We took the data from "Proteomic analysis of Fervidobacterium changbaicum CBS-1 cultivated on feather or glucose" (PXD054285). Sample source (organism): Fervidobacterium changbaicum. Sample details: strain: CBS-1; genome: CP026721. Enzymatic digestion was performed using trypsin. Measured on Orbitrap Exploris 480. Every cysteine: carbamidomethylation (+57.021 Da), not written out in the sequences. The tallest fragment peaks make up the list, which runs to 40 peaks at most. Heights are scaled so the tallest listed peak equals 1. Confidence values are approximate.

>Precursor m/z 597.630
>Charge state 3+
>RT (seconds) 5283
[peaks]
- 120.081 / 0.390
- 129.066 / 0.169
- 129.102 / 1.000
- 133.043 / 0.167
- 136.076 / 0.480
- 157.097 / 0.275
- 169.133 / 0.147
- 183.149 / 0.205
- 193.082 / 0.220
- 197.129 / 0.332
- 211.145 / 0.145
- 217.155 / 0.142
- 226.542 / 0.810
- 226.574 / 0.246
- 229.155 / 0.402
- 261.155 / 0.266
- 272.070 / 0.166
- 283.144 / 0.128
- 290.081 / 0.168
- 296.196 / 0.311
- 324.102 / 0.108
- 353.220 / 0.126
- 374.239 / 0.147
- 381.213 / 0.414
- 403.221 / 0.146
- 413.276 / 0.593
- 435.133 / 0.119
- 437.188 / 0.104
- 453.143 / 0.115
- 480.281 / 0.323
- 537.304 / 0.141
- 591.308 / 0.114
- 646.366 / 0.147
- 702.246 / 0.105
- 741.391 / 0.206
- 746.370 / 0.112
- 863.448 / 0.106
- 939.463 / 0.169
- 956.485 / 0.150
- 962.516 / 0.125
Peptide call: GVECYIINTGFYLNK
Confidence: probable
Lower-ranked matches: none found
Modifications: only the fixed ones
Calculated mass: 1789.8709 Da
Intensity explained: 38%
Protein match: phosphoenolpyruvate carboxykinase (ATP) (CBS1_06525, A0AAE5XC84)
Protein positions: 441-455
Precursor neutral mass: 1789.868 Da
Ion assignments:
120.081  imm. F
129.102  a2
133.043  imm. C(cam)
136.076  imm. Y
157.097  b2
261.155  y2
374.239  y3
435.133  ECY-H2O internal
437.188  CYI internal
453.143  ECY internal
537.304  y4
741.391  y6
939.463  y8-NH3
956.485  y8